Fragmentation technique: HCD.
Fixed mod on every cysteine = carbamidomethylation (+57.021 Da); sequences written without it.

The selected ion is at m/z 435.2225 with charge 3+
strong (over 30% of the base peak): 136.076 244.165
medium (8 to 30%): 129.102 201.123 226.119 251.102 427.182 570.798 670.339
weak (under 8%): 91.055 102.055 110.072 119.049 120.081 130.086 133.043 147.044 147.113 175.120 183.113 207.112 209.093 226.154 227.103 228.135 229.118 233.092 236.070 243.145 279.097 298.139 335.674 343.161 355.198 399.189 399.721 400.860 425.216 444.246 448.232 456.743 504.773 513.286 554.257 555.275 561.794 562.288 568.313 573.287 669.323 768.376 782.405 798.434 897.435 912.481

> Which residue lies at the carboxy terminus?
Lysine, i.e. K.

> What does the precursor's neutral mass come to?
The calculation (m/z − 1.00728) × 3 returns 1302.646 Da.

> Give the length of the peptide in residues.
11 residues.

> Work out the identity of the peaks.
147.113 is y(1)+ | 244.165 is y(2)+ | 444.246 is y(4)+ | 573.287 is y(5)+ | 670.339 is y(6)+ | 335.674 is y(6)++ | 798.434 is y(7)+ | 399.721 is y(7)++ | 912.481 is y(8)+ | 456.743 is y(8)++ | 513.286 is y(9)++ | 570.798 is y(10)++ | 279.097 is b(2)+ | 129.102 is y(1)-H2O+ | 130.086 is y(1)-NH3+ | 226.154 is y(2)-H2O+ | 355.198 is y(3)-H2O+ | 555.275 is y(5)-H2O+ | 448.232 is y(8)-NH3++ | 504.773 is y(9)-NH3++ | 561.794 is y(10)-H2O++ | 562.288 is y(10)-NH3++ | 251.102 is a(2)+ | 201.123 is internal DL-CO | 209.093 is internal PE-H2O | 227.103 is internal PE | 228.135 is internal LN | 229.118 is internal DL | 243.145 is internal NK | 298.139 is internal PEA | 343.161 is internal DLN | 427.182 is internal PEAE | 102.055 is imm E | 136.076 is imm Y

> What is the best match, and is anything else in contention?
1. YDLNKPEAEPK - very strong, 99%

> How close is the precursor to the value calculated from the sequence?
Theoretical m/z = 435.2225, thus error = +0.1 ppm.

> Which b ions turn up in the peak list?
b2.

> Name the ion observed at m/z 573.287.
m/z 573.287 is y(5)+: the last 5 residues (EAEPK), charge 1+.